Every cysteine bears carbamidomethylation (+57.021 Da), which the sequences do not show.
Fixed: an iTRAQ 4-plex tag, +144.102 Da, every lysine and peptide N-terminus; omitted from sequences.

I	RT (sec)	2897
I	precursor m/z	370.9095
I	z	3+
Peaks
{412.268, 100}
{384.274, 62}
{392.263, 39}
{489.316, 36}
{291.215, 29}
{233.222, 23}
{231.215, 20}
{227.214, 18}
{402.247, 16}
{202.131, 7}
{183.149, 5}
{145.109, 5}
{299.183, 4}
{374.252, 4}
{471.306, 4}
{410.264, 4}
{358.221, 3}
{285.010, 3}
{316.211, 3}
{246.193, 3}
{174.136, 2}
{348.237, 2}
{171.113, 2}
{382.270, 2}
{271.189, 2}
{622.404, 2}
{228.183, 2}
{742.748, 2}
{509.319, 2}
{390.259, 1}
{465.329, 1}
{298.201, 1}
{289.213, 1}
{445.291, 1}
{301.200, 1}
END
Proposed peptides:
  GPIPLPTK	0.99
Theoretical neutral mass: 1109.7052 Da
Mass error: +1.3 ppm
Cleavages seen: 7 of 7
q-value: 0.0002
Order not shown by the fragments: none
Peaks accounted for:
- b3, 412.268
- a3, 384.274
- y2, 392.263
- y3, 489.316
- y1, 291.215
- b1, 202.131
- tag ion, 145.109
- b2, 299.183
- y2-H2O, 374.252
- y3-H2O, 471.306
- a1, 174.136
- a2, 271.189
- b5, 622.404
- b4, 509.319

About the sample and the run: In terms of species, the sample is from Neisseria gonorrhoeae. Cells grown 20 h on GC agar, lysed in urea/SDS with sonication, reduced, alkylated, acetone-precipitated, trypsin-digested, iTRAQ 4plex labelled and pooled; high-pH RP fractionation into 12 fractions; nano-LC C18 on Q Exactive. The sample: material: cells; medium: GC agar; time: 20 h growth; extract: whole-cell lysate, tryptic peptides; itraq channels: reference strain ATCC 49226 (114) and three cephalosporin-resistant clinical isolates (115, 116, 117). The digesting enzyme was trypsin. Acquired on Q Exactive.